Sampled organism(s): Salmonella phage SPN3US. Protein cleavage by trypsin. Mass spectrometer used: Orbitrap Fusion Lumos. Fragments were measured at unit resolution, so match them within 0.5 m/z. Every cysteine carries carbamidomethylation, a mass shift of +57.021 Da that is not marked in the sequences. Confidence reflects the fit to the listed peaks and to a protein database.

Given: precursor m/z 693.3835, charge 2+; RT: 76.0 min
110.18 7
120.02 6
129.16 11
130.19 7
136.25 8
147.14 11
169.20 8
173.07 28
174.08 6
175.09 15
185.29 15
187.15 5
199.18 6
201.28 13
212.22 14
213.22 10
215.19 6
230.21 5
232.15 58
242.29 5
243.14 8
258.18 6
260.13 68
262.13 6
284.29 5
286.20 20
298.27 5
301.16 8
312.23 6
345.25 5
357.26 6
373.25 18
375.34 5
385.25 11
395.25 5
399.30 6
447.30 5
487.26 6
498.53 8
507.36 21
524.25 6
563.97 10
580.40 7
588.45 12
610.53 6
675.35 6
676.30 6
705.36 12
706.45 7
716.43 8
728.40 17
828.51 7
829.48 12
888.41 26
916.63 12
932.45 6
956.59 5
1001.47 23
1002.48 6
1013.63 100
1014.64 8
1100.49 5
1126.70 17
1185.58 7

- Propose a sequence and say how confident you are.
  CVLPSLQTALQR [very high, 99%]

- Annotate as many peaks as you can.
    175.09 y1
  232.15 a2
  242.29 b2-H2O
  243.14 b2-NH3
  260.13 b2
  286.20 y2-NH3
  345.25 a3
  373.25 b3
  399.30 y3-NH3
  487.26 y4
  498.53 y9-H2O(2+)
  507.36 y9(2+)
  563.97 y10(2+)
  588.45 y5
  716.43 y6
  829.48 y7
  916.63 y8
  1013.63 y9
  1014.64 y9+i
  1126.70 y10

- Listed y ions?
  y1, y4, y5, y6, y7, y8, y9 and y10.

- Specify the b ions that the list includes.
  b2 and b3.

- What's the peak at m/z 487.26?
  At m/z 487.26 the ion is y4, which denotes the last 4 residues (ALQR), charge 1+.